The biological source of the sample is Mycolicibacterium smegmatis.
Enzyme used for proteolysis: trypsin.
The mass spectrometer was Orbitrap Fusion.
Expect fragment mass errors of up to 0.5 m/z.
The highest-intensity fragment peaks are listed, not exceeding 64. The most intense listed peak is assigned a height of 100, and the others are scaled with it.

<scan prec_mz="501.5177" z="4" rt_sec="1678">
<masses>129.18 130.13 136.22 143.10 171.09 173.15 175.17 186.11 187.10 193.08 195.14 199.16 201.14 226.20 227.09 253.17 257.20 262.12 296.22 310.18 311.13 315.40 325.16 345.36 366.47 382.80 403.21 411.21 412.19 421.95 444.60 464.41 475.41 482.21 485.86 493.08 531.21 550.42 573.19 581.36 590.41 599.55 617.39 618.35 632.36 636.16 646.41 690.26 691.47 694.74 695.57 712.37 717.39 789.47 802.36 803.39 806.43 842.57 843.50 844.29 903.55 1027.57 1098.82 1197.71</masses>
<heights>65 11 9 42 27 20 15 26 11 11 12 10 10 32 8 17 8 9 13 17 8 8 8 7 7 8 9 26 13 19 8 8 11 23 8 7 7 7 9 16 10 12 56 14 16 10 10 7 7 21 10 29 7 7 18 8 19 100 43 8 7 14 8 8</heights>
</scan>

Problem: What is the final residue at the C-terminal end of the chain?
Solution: R (arginine).

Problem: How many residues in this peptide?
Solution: Number of residues: 19.

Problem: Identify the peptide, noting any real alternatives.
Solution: VATGHDPQVAGKPQPTLMR
Reliability: 0.99

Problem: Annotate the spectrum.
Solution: 143.10 is a2; 171.09 is b2; 175.17 is y1; 421.95 is y7++; 485.86 is y8++; 581.36 is b6 or b12++; 590.41 is y11-H2O++; 599.55 is y11++; 617.39 is y5; 618.35 is y5 isotope; 712.37 is y13++; 789.47 is b8-NH3; 806.43 is b8; 842.57 is y7; 843.50 is y7 isotope; 1027.57 is y9; 1197.71 is y11

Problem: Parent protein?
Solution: HAD-superfamily hydrolase, subfamily IIA (MSMEI_3664, I7GAE4), residues 175 to 193.

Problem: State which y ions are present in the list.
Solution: y1, y5, y7, y8, y9, y11 and y13.